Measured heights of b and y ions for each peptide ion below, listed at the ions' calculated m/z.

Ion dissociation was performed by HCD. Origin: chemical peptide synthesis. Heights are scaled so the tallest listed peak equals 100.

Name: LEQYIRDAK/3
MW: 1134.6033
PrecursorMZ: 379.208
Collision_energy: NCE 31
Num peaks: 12
147.113 38 y1+
218.150 100 y2+
243.134 16 b2+
301.685 3 y5++
333.177 7 y3+
371.193 4 b3+
383.216 11 y6++
447.246 15 y7++
489.278 16 y4+
511.767 35 y8++
602.362 35 y5+
765.425 51 y6+

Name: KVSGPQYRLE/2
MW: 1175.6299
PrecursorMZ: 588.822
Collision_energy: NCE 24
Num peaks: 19
148.060 3 y1+
228.171 32 b2+
261.145 2 y2+
315.203 10 b3+
372.224 7 b4+
403.214 6 y6++
417.246 5 y3+
431.725 2 y7++
458.754 9 b8++
475.241 8 y8++
515.296 15 b9++
524.775 9 y9++
580.309 100 y4+
597.336 3 b6+
760.399 2 b7+
805.420 12 y6+
862.442 16 y7+
949.474 91 y8+
1048.542 33 y9+

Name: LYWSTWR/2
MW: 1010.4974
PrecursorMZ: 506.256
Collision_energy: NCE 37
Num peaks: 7
175.119 25 y1+
277.155 6 b2+
361.198 7 y2+
462.246 10 y3+
549.278 56 y4+
735.357 100 y5+
898.421 18 y6+

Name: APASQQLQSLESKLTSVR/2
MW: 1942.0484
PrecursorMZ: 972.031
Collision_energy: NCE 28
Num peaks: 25
169.097 25 b2+
175.119 25 y1+
240.134 12 b3+
327.166 12 b4+
361.219 25 y3+
455.225 25 b5+
462.267 38 y4+
575.351 38 y5+
583.283 50 b6+
696.367 50 b7+
703.446 12 y6+
744.923 12 y13++
790.478 50 y7+
808.952 25 y14++
824.426 38 b8+
852.468 75 y15++
887.987 25 y16++
919.521 50 y8+
936.513 100 y17++
1032.605 38 y9+
1119.637 100 y10+
1153.585 12 b11+
1247.695 88 y11+
1360.779 62 y12+
1488.838 38 y13+

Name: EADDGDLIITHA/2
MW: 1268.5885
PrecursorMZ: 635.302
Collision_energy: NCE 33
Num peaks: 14
201.087 19 b2+
227.114 95 y2+
316.114 6 b3+
328.162 91 y3+
441.246 100 y4+
554.330 64 y5+
603.189 5 b6+
667.414 42 y6+
716.273 6 b7+
782.441 17 y7+
839.462 45 y8+
954.489 20 y9+
1069.516 32 y10+
1140.553 5 y11+

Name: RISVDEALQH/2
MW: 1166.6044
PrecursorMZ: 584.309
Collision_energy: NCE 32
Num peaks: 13
156.077 100 y1+
270.192 1 b2+
284.135 6 y2+
386.203 3 b7++
397.219 2 y3+
456.293 2 b4+
468.257 2 y4+
571.320 16 b5+
597.299 3 y5+
700.362 14 b6+
771.400 35 b7+
884.484 35 b8+
1012.542 52 b9+